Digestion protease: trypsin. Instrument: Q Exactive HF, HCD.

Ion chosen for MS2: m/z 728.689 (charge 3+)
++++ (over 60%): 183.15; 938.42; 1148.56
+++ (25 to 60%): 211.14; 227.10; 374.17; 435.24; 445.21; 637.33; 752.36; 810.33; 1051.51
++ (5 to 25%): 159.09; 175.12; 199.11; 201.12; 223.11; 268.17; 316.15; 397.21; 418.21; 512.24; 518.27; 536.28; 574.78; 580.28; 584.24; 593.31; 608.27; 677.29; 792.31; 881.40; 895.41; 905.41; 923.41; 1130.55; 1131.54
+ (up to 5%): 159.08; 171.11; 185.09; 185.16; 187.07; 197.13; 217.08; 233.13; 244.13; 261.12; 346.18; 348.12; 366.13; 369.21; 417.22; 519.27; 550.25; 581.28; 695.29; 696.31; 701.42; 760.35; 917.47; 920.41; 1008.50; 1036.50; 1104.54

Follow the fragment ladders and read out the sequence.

In neutral form, the 3+ precursor at m/z 728.689 has a mass of 2183.045 Da.

Series: y; read from: C-terminus; start: water plus a proton (19.018):
y1 175.12: +156.10 = R
y3 435.24: +260.12 = maybe L/I + M(+15.99), or P + Y; order not shown
y4 536.28: +101.04 = T
y5 637.33: +101.05 = T
y6 752.36: +115.03 = D
y7 881.40: +129.04 = E
y8 938.42: +57.02 = G
y9 1051.51: +113.09 = L/I
y10 1148.56: +97.05 = P
Interval from the last y ion to the full peptide (MH+): 1035.49 = a gap, not read here

Reading from the N-terminal end, the b series starts at a proton (1.007):
b2 227.10: +226.09 = maybe E + P; order not shown
b3 374.17: +147.07 = F
b4 445.21: +71.04 = A
b5 608.27: +163.06 = Y
b7 810.33: +202.06 = maybe A + M, or D + S; order not shown
b8 923.41: +113.08 = L/I
b9 1036.50: +113.09 = L/I

These steps get as far as {226.09}FAY{202.06}LLPLGEDTT{260.12}R, leaving the gaps open. L is written for L/I.

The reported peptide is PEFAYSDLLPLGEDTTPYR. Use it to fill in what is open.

- PE: calculated 226.095, observed 226.09
- SD: calculated 202.059, observed 202.06
- PY: calculated 260.116, observed 260.12
The peptide's calculated mass is 2183.042 Da.

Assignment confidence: 0.99
Explained peaks:
175.12 y1
435.24 y3
536.28 y4
637.33 y5
752.36 y6
881.40 y7
938.42 y8
1051.51 y9
1148.56 y10
574.78 y10(2+)
227.10 b2
374.17 b3
445.21 b4
608.27 b5
810.33 b7
923.41 b8
1036.50 b9
418.21 y3-NH3
518.27 y4-H2O
920.41 y8-H2O
1130.55 y10-H2O
1131.54 y10-NH3
677.29 b6-H2O
792.31 b7-H2O
905.41 b8-H2O
199.11 a2
346.18 a3
417.22 a4
895.41 a8
1008.50 a9
159.08 internal GE-CO
171.11 internal LG
183.15 internal LP-CO
187.07 internal GE
211.14 internal LP
217.08 internal DT
233.13 internal PY-CO
261.12 internal PY
268.17 internal PLG
316.15 internal SDL
348.12 internal YSD-H2O
366.13 internal YSD
397.21 internal PLGE
512.24 internal PLGED